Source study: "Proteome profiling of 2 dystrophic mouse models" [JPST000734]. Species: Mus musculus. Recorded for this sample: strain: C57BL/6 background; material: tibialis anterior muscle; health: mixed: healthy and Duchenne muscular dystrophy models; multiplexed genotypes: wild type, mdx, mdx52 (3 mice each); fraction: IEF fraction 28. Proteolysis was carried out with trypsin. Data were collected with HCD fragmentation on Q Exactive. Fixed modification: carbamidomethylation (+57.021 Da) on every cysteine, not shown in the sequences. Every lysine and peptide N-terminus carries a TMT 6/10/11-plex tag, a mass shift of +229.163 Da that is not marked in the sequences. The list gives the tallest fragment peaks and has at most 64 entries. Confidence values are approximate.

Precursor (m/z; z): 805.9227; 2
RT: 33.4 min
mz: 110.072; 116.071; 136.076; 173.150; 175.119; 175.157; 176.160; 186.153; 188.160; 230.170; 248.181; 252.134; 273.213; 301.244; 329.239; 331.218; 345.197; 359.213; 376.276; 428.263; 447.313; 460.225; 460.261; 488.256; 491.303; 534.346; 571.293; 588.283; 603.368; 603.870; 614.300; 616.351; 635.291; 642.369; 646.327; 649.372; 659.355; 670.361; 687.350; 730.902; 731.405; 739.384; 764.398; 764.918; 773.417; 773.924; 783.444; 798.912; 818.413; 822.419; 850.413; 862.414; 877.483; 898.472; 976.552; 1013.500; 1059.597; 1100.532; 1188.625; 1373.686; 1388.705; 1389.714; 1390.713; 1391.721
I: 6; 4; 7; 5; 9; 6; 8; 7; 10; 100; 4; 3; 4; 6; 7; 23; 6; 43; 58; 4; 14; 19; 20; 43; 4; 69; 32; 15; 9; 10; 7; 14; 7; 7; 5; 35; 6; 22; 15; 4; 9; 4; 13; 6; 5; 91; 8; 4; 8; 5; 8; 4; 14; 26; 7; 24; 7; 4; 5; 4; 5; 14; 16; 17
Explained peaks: y1 (376.276), y2 (447.313), y3 (534.346), y4 (649.372), y5 (764.398), y6 (877.483), y7 (976.552), b1 (359.213), b2 (488.256), b3 (635.291), y9-CH4SO (1188.625), b3-CH4SO (571.293), b4-CH4SO (670.361), b5-CH4SO (783.444), b6-CH4SO (898.472), b7-CH4SO (1013.500), b8-CH4SO (1100.532), a1 (331.218), a2 (460.261), p-CH4SO++ (773.924), cleaved tag (230.170)
First choice: EEM(+15.99)VLDDSAK [high, 99%]
Mods: oxidation on M3 | Molecular formula: C62[13C]8H117N13[15N]2O25S | Theoretical neutral mass: 1609.8275 Da | Intensity explained: 67% | Protein: Sarcoplasmic/endoplasmic reticulum calcium ATPase 1 (Atp2a1, Q8R429) | Protein positions: 574-583 | Species: Mus musculus | Measured neutral mass: 1609.831 Da | Order taken from the database: none